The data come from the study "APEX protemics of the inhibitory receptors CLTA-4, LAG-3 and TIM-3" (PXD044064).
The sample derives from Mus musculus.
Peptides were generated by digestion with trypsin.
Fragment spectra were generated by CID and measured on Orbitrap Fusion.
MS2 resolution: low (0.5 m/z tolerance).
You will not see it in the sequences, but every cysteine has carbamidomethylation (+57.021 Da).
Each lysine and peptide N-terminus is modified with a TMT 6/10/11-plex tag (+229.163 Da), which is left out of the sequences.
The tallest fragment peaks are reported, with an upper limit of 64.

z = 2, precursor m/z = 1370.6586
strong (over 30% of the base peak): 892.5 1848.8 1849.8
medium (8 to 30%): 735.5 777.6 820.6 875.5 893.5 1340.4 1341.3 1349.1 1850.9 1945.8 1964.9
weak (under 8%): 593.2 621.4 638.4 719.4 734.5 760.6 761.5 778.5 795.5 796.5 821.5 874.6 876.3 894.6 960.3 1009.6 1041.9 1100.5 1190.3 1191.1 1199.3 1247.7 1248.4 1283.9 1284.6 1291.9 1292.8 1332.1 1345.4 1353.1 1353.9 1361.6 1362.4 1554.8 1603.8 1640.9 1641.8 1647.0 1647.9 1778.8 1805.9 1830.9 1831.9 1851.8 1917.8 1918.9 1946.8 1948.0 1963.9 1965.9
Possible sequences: {"NNYRN(deam)AHSATTWSGQYVGGAEAR": "fairly confident, 85%"}
PTMs: deamidation on N5
Molecular formula: C114[13C]4H175N36[15N]O39
Mass error: +2.7 ppm
From protein: Streptavidin (P22629)
Residues: 105-127
Organism: Streptomyces avidinii
Precursor neutral mass: 2739.303 Da
Residues whose order the peaks leave open: N1-Y3, A6-H7, S8-R23
Assigned peaks:
b3 621.4
b4-NH3 760.6
b4 or y15++ 777.6
b5-H2O 874.6
b5-NH3 875.5
b5-NH3 iso1 876.3
b5 892.5
b5 iso1 893.5
b7 1100.5
precursor-H2O++ 1361.6
y18-H2O 1830.9
y18-NH3 1831.9
y18 1848.8
y18 iso1 1849.8
y19-H2O 1945.8
y19 1963.9
y19 iso1 1964.9